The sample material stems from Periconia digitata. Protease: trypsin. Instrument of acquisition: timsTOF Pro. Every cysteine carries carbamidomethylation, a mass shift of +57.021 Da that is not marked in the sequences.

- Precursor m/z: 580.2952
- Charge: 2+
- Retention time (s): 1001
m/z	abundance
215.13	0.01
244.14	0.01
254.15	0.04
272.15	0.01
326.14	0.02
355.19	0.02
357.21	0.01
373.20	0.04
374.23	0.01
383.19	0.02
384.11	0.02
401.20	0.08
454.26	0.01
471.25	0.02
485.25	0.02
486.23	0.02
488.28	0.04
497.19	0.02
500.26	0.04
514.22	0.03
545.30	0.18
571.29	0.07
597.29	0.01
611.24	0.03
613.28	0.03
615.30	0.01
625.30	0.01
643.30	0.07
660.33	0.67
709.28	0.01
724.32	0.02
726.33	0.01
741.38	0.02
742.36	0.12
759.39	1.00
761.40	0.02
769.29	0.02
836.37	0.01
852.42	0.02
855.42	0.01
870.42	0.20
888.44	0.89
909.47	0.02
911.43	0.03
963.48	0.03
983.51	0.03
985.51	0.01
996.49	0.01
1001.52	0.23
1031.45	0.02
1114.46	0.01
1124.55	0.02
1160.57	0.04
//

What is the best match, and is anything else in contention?
GTIEVDGNNLK, confident

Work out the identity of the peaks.
254.15 is b3-H2O | 272.15 is b3 | 357.21 is y3-NH3 | 374.23 is y3 | 383.19 is b4-H2O | 401.20 is b4 | 471.25 is y4-NH3 | 488.28 is y4 | 545.30 is y5 | 571.29 is p-H2O²⁺ | 597.29 is b6-H2O | 615.30 is b6 | 643.30 is y6-NH3 | 660.33 is y6 | 741.38 is y7-H2O | 742.36 is y7-NH3 | 759.39 is y7 | 870.42 is y8-H2O | 888.44 is y8 | 983.51 is y9-H2O | 1001.52 is y9

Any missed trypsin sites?
There are none.

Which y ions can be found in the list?
y3, y4, y5, y6, y7, y8 and y9.

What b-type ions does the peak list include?
b3, b4 and b6.

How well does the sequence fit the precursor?
Theory gives m/z 580.3013; the error is then -10.5 ppm.